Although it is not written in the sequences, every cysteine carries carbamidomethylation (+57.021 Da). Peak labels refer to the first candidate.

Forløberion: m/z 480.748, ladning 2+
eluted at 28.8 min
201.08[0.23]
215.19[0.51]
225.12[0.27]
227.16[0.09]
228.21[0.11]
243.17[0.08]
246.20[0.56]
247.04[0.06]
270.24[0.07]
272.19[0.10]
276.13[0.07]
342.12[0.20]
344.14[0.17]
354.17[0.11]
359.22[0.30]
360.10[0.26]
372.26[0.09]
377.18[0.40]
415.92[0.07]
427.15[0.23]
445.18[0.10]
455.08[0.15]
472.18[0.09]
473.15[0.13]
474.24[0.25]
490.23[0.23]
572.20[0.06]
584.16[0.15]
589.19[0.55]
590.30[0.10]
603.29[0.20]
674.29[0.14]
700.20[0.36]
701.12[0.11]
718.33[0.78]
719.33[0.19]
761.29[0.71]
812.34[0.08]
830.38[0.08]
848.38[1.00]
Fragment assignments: y(2) +VK = 246.20; y(3) +I = 359.22; y(4) +D = 474.24; y(5) +D = 589.19; y(6) +E = 718.33; b(2) +EL = 243.17; b(3) +E = 372.26; y(2)-H2O = 228.21; y(3)-NH3 = 342.12; y(5)-NH3 = 572.20; b(2)-H2O = 225.12; b(3)-H2O = 354.17; b(5)-H2O = 584.16; a(2) = 215.19; a(3) = 344.14; y(5) isotope = 590.30; y(6) isotope = 719.33
What it could be:
* ELEDDIVK	0.99
Modifications: none; Molecular formula: C41H69N9O17; Protein: Glutathione peroxidase homolog BsaA (bsaA, P52035); Taxon: Bacillus subtilis; Measured neutral mass: 959.481 Da; Order not fixed by the main ion series: E1-L2, V7-K8

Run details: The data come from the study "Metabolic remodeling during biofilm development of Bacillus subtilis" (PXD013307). Sample organism: Bacillus subtilis subsp. subtilis NCIB 3610 = ATCC 6051 = DSM 10. Protein cleavage by trypsin. For these spectra the fragmentation method was HCD. The fragment scans are low resolution (about ±0.5 m/z).